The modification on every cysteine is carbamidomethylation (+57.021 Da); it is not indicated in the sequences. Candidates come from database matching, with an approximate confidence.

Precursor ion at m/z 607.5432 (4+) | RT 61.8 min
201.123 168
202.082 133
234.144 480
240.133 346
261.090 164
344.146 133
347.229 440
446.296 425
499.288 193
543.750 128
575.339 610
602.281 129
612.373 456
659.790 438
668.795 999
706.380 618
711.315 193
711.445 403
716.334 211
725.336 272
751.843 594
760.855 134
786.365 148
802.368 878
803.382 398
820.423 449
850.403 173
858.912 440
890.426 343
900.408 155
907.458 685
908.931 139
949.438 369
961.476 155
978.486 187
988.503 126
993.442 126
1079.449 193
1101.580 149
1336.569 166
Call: EKSEMKMEIDDLASNMEVISK [confident]
PTMs: none
Chemical formula: C100H171N25O38S3
Error: +2.4 ppm
Intensity explained: 68%
Backbone bonds with an ion: 10 of 20
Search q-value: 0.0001
Protein match: Myosin-1 (Myh1, Q5SX40)
Neutral mass: 2426.144 Da
Fragment annotation: y2 = 234.144 | y3 = 347.229 | y4 = 446.296 | y5 = 575.339 | y6 = 706.380 | y7 = 820.423 | y8 = 907.458 | y9 = 978.486 | b8 = 993.442 | b11 = 1336.569 | b11 2+ = 668.795 | b12 2+ = 725.336 | b13 2+ = 760.855 | y7-NH3 = 803.382 | y8-NH3 = 890.426 | y9-NH3 = 961.476 | b2-H2O = 240.133 | b6-NH3 = 716.334 | b10-H2O 2+ = 602.281 | b11-H2O 2+ = 659.790 | b13-H2O 2+ = 751.843 | int. IS = 201.123 | int. SN = 202.082 | int. EM = 261.090 | int. IDD = 344.146

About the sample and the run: Sampled organism(s): Mus musculus. Recorded for this sample: material: tibialis anterior muscle (pooled); extract: diGly (K-ε-GG) ubiquitin remnant peptide enrichment. Proteins were proteolysed with trypsin. Acquired on Orbitrap Fusion Lumos with HCD.